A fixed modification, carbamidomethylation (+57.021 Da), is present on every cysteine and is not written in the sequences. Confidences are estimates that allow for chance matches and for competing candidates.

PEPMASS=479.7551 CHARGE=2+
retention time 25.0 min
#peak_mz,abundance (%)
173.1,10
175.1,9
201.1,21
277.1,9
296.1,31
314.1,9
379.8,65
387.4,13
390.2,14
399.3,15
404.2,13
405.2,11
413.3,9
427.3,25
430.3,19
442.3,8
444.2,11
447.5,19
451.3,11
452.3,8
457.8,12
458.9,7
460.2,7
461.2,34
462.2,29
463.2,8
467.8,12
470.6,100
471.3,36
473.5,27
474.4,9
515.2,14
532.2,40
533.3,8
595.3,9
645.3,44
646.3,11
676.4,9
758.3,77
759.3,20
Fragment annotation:
* 404.2 = y3
* 532.2 = y4
* 645.3 = y5
* 758.3 = y6
* 379.8 = y6^2+
* 430.3 = y7^2+
* 201.1 = b2
* 314.1 = b3
* 427.3 = b4
* 515.2 = y4-17
* 296.1 = b3-18
* 173.1 = a2
* 399.3 = a4
* 470.6 = p-18^2+
* 533.3 = y4 M+1
* 646.3 = y5 M+1
* 759.3 = y6 M+1
Possible sequences:
#1 VTLIQM[+15.9949]TH (prob. 0.99)
Modified residues: oxidation on M6
Precursor error: +0.3 ppm
Bonds covered: 5 of 7
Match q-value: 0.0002
Measured neutral mass: 957.496 Da
Peptide ends: one end was not made by the enzyme
Residues the ladder does not order: M6-H8

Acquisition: Experimental condition: run type: standard; material: synthetic tryptic peptide pool. Data were collected with CID fragmentation on Orbitrap Fusion ETD. MS2 resolution: low (0.5 m/z tolerance). The sample consists of synthetic peptides.